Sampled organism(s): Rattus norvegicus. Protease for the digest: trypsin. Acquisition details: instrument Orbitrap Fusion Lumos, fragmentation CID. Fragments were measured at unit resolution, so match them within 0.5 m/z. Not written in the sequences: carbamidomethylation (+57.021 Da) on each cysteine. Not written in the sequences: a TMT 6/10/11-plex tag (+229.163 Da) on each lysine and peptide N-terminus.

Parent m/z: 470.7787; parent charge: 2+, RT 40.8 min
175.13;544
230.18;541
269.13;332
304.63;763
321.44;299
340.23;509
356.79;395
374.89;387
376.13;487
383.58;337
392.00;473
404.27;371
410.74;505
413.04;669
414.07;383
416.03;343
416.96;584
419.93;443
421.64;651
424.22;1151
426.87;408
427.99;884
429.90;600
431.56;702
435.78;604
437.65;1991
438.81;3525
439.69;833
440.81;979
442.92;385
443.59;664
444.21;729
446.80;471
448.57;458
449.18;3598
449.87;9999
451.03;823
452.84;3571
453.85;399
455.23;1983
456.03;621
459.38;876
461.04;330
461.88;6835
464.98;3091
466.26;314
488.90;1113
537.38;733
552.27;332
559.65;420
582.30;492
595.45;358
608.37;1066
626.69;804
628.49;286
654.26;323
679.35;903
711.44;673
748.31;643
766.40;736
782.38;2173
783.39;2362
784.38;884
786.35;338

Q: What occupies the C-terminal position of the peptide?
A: Arginine [R].

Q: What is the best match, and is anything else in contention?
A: GHLAASR
Probability: 95%

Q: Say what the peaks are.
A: 461.88 [parent-H2O++] | 424.22 [b2] | 608.37 [b4] | 679.35 [b5] | 766.40 [b6] | 537.38 [b3] | 748.31 [b6-H2O] | 175.13 [y1] | 404.27 [y4] | 654.26 [y6]